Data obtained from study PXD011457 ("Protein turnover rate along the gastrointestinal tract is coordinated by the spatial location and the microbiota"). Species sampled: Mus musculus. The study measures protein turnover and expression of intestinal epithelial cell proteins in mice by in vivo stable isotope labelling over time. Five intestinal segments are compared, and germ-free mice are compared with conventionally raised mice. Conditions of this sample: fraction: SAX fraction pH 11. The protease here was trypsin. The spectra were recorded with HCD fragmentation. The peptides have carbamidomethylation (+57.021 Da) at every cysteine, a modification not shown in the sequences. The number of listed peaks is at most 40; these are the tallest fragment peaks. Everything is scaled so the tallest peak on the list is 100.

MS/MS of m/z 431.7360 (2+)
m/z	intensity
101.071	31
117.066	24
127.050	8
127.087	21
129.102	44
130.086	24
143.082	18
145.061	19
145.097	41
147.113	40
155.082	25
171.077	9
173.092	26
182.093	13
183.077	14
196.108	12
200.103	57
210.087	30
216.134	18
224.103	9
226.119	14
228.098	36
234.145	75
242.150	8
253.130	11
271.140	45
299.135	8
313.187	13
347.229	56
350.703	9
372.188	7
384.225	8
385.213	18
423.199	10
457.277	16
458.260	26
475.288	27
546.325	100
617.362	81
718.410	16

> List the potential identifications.
GSTAAQLSK
Confidence in the match: high

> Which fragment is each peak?
y5 = 546.325, y6 = 617.362, y2 = 234.145, int. AQ = 200.103, y3 = 347.229, int. AAQ = 271.140, y1-18 = 129.102, int. TA-28 = 145.097, y1 = 147.113, b3-18 = 228.098, Q immonium = 101.071, y4 = 475.288, int. TA = 173.092, y4-17 = 458.260, int. TA-18 = 155.082, y1-17 = 130.086, a2 = 117.066, b2 = 145.061, int. AA = 143.082, y2-18 = 216.134, y7 = 718.410, y4-18 = 457.277, int. AQL = 313.187, y7-18^2 = 350.703, b4-18 = 299.135, b2-18 = 127.050, int. QL = 242.150, int. AAQL = 384.225, int. TAAQ = 372.188

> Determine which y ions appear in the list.
y1, y2, y3, y4, y5, y6 and y7.

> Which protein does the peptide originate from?
Leukocyte elastase inhibitor A (Serpinb1a, Q9D154), residues 48 to 56 (not unique: other genes encoding it, 2).

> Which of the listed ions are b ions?
b2.